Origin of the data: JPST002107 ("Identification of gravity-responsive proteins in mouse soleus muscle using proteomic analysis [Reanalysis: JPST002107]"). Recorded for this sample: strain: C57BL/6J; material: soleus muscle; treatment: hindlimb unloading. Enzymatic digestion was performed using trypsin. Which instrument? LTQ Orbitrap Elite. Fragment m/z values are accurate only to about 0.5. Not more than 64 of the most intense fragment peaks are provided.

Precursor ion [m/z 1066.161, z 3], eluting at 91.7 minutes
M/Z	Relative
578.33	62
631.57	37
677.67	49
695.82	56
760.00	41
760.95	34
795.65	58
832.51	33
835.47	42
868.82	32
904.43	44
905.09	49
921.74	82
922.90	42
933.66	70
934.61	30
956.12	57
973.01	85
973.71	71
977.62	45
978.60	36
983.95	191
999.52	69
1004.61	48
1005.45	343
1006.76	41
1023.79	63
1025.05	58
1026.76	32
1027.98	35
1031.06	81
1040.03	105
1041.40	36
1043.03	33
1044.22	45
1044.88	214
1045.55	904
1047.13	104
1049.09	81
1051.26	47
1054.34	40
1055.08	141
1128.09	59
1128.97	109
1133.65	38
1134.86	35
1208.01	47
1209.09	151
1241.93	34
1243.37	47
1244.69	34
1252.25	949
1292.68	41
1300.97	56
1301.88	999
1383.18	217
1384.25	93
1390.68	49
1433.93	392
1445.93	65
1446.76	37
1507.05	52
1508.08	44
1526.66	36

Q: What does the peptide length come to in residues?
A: The peptide is 28 residues long.

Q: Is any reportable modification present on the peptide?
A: Yes; oxidation on M3, carbamidomethylation on C8 and carbamidomethylation on C27.

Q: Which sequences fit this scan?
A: AIM[Oxidation]TYVSC[Carbamidomethyl]FYHAFAGAEQAETAANRIC[Carbamidomethyl]K (99%)

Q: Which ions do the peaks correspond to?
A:
y7+	832.51
y8+	933.66
y10+	1133.65
y12+	1390.68
y14++	760.00
y18++	973.01
y20++	1128.09
y21++	1208.01
b5-H2O+	578.33
y9-NH3+ or y19-H2O++	1045.55
y8+ isotope	934.61

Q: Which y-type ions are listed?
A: y7, y8, y10, y12, y14, y18, y20 and y21.

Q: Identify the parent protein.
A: Alpha-actinin-2 (Actn2, Q9JI91), residues 244 to 271; the same sequence is also encoded elsewhere (other genes: 1).

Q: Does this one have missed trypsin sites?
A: No cut occurred after R25, so the count is 1.

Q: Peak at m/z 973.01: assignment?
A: m/z 973.01 corresponds to y18++, i.e. the last 18 residues (HAFAGAEQAETAANRICK), charge 2+.